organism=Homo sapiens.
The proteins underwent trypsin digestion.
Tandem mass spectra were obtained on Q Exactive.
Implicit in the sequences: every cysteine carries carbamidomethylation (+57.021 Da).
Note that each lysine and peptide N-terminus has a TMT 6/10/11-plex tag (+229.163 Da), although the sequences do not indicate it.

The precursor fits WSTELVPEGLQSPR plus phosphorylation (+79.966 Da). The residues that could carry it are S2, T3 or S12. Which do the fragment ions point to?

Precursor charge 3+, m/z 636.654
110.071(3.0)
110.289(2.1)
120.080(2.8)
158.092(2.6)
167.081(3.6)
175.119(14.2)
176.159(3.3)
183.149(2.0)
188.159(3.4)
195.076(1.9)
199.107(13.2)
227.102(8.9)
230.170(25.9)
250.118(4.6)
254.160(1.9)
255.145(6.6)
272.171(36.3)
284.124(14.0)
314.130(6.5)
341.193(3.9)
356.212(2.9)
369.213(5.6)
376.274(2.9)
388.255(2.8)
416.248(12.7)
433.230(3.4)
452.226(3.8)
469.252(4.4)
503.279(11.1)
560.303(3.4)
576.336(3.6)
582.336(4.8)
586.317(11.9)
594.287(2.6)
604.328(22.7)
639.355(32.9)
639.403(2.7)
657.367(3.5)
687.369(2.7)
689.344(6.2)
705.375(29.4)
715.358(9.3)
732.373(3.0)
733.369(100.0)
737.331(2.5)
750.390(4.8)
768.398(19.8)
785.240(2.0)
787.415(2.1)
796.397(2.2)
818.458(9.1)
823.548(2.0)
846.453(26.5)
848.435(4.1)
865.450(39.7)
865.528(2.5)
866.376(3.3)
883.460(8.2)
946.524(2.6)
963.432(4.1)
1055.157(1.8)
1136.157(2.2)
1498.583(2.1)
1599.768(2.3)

Evidence: b4 at 733.369, b5 at 846.453 and y8 at 963.432. Fits S12. Does not fit T3. The assignment to S12 agrees with b2 at 503.279, b4 at 733.369 and b5 at 846.453, while the assignment to S2 does not. The modification lies on S12, hence WSTELVPEGLQS(ph)PR.

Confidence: 0.99
Identified fragments: 733.37 -> b4, 865.45 -> y8-H3PO4, 272.17 -> y2, 639.36 -> y6-H3PO4, 705.38 -> a4, 846.45 -> b5, 230.17 -> tag ion, 604.33 -> b3, 768.40 -> y7-H3PO4, 175.12 -> y1, 284.12 -> int. PEG, 199.11 -> int. PE-CO, 416.25 -> b1, 586.32 -> b3-H2O, 503.28 -> b2, 715.36 -> b4-H2O, 818.46 -> a5, 227.10 -> int. PE, 255.15 -> y2-NH3, 582.34 -> y5-H3PO4, 469.25 -> y4-H3PO4, 963.43 -> y8, 341.19 -> y3-H3PO4, 576.34 -> a3, 433.23 -> y8-H3PO4++, 866.38 -> y7, 388.26 -> a1, 158.09 -> y1-NH3, 737.33 -> y6, 254.16 -> y2-H2O